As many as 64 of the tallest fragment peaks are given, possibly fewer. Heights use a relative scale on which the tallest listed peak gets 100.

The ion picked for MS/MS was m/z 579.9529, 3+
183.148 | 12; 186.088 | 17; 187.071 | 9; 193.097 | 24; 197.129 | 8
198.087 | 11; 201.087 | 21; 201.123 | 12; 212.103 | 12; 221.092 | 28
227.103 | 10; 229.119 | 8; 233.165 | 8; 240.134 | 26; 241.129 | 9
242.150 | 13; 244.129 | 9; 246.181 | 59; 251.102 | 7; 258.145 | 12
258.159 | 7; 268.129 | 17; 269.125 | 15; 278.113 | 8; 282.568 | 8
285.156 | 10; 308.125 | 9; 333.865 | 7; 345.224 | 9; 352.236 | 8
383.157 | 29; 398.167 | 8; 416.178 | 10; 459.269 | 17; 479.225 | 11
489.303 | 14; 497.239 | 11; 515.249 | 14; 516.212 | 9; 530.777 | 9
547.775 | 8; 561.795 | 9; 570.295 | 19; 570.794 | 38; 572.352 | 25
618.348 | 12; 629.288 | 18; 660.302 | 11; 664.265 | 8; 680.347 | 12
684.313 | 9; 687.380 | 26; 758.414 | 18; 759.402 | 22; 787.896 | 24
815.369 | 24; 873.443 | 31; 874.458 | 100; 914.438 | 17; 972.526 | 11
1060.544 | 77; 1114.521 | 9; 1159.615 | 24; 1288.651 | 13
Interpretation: YGGTAEVWGQAEKDVK [near certain, 99%]
Modified residues: none; Formula: C77H116N20O26; Matched intensity: 37%; Cleavages seen: 11 of 15; Source protein: Threonine--tRNA ligase (thrS, Q8KAN0); Position in protein: 448-463; Protein's organism: Chlorobaculum tepidum; Stretches of unproven order: G9-A11, K13-D14, V15-K16
Annotation:
874.46: y8
1060.54: y9
246.18: y2
221.09: b2
787.90: y15²⁺
193.10: a2
1159.62: y10
489.30: y4
1288.65: y11
618.35: y5
680.35: y12²⁺
660.30: b7-H2O
530.78: y9²⁺
278.11: b3

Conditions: The sample under study is from Chlorobaculum tepidum TLS. Experimental condition: material: extracellular sulfur globules; time: 40 hours post incubation. The proteins were cleaved with trypsin. MS/MS fragmentation: HCD.